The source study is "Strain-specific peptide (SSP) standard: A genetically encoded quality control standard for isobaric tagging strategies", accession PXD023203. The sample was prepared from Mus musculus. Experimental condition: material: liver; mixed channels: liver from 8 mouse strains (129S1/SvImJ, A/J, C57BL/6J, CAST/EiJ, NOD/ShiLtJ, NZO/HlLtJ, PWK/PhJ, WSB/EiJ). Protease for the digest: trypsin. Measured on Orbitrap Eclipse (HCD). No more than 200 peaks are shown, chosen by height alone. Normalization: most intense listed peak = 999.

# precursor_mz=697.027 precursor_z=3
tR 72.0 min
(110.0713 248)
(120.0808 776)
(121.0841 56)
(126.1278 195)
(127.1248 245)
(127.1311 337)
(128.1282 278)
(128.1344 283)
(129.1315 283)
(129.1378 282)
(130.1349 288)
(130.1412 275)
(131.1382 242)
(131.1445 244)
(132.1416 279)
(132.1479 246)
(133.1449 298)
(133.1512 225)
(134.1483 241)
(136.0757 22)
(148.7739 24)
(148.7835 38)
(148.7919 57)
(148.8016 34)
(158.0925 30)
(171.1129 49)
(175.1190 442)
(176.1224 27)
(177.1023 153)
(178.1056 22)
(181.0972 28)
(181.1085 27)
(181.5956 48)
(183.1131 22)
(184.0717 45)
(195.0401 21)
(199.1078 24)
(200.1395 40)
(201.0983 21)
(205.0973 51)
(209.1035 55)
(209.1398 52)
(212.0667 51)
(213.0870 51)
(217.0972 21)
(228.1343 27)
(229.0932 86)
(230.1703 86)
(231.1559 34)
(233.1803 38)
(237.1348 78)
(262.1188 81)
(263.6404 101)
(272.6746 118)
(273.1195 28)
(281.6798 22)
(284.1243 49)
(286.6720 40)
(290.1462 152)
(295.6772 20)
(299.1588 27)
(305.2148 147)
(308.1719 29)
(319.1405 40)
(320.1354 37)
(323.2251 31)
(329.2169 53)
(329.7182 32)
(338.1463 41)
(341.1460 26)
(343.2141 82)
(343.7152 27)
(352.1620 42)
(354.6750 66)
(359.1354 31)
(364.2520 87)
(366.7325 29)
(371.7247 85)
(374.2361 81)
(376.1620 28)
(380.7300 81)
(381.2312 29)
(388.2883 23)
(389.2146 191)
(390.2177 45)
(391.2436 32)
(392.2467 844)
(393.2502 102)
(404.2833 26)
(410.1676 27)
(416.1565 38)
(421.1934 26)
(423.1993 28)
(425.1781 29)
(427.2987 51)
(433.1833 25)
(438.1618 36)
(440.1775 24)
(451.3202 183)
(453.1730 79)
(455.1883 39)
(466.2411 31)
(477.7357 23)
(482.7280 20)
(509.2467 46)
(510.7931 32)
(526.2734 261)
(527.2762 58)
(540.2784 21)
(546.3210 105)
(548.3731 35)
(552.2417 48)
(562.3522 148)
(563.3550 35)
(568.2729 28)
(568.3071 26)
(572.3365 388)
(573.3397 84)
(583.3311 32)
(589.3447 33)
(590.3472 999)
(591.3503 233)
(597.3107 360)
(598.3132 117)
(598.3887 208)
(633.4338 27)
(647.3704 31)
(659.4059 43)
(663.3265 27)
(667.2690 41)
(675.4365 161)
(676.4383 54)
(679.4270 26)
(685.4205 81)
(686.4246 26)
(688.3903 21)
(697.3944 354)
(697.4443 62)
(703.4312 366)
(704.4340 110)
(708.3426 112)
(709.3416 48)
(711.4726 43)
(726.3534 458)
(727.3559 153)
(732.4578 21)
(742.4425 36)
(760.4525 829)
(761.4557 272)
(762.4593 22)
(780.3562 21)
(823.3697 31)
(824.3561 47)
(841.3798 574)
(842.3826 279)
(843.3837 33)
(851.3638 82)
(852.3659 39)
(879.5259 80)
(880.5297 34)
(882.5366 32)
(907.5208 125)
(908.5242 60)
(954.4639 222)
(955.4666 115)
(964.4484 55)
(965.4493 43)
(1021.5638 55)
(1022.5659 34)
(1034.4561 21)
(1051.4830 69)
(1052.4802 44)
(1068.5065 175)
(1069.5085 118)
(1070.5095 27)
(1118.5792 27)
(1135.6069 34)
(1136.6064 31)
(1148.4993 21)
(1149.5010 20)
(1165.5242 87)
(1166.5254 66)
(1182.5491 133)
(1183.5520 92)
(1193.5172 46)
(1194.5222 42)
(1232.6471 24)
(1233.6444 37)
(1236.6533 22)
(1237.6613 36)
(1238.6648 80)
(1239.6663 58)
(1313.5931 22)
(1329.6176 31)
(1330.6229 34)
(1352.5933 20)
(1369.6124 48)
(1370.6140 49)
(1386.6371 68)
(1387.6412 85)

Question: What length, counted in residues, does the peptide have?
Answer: 16 residues in total.

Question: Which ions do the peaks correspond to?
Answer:
ion	m/z
imm. H	110.0713
imm. F	120.0808
imm. F+i	121.0841
reporter ion	126.1278
reporter ion	127.1248
reporter ion	127.1311
reporter ion	128.1282
reporter ion	128.1344
reporter ion	129.1315
reporter ion	129.1378
reporter ion	130.1349
reporter ion	130.1412
reporter ion	131.1382
reporter ion	131.1445
reporter ion	132.1416
reporter ion	132.1479
reporter ion	133.1449
reporter ion	133.1512
reporter ion	134.1483
y1-NH3	158.0925
internal IG	171.1129
y1	175.1190
y1+i	176.1224
internal GF-CO	177.1023
internal GF-CO+i	178.1056
internal PT-H2O	181.0972
internal AH-CO	181.1085
internal PT	199.1078
internal NL-CO	200.1395
internal NN-CO	201.0983
internal GF	205.0973
internal AH	209.1035
internal HV-CO	209.1398
internal NL	228.1343
internal NN	229.0932
internal HV	237.1348
internal FN	262.1188
y4^2	263.6404
y2-NH3	273.1195
y2	290.1462
y5^2	299.1588
whole tag	305.2148
internal AHV	308.1719
internal GFN	319.1405
internal EAH-H2O	320.1354
internal EAH	338.1463
internal HVD	352.1620
y6-H2O^2	354.6750
a1	364.2520
internal FNN	376.1620
y3	389.2146
y3+i	390.2177
b1	392.2467
b1+i	393.2502
y7^2	421.1934
internal AHVD	423.1993
internal GFNN	433.1833
internal DEAH	453.1730
y8^2	477.7357
y4-NH3	509.2467
y4	526.2734
y4+i	527.2762
a3	562.3522
a3+i	563.3550
b3-H2O	572.3365
b3-H2O+i	573.3397
b3	590.3472
b3+i	591.3503
y5	597.3107
y5+i	598.3132
a4	675.4365
a4+i	676.4383
b4-H2O	685.4205
b4-H2O+i	686.4246
b4	703.4312
b4+i	704.4340
y6-H2O	708.3426
y6-H2O+i	709.3416
y6	726.3534
y6+i	727.3559
a5	732.4578
b5-H2O	742.4425
b5	760.4525
b5+i	761.4557
b5+2i	762.4593
y7-H2O	823.3697
y7-NH3	824.3561
y7	841.3798
y7+i	842.3826
y7+2i	843.3837
a6	879.5259
a6+i	880.5297
b6	907.5208
b6+i	908.5242
y8	954.4639
y8+i	955.4666
b7	1021.5638
b7+i	1022.5659
y9-NH3	1051.4830
y9-NH3+i	1052.4802
y9	1068.5065
y9+i	1069.5085
y9+2i	1070.5095
b8-NH3	1118.5792
b8	1135.6069
b8+i	1136.6064
y10-NH3	1165.5242
y10-NH3+i	1166.5254
y10	1182.5491
y10+i	1183.5520
y11	1329.6176
y11+i	1330.6229
y12-NH3	1369.6124
y12-NH3+i	1370.6140
y12	1386.6371
y12+i	1387.6412

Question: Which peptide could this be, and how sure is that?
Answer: (tmtpro)-SPTIGFNNLDEAHVDR
Chance of being right: 0.99

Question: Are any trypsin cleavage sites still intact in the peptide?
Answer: None present.

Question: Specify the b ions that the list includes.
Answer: b1, b3, b4, b5, b6, b7 and b8.

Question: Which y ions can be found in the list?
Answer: y1, y2, y3, y4, y5, y6, y7, y8, y9, y10, y11 and y12.

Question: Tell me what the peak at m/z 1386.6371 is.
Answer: m/z 1386.6371 is labelled y12, which refers to the last 12 residues (GFNNLDEAHVDR), charge 1+.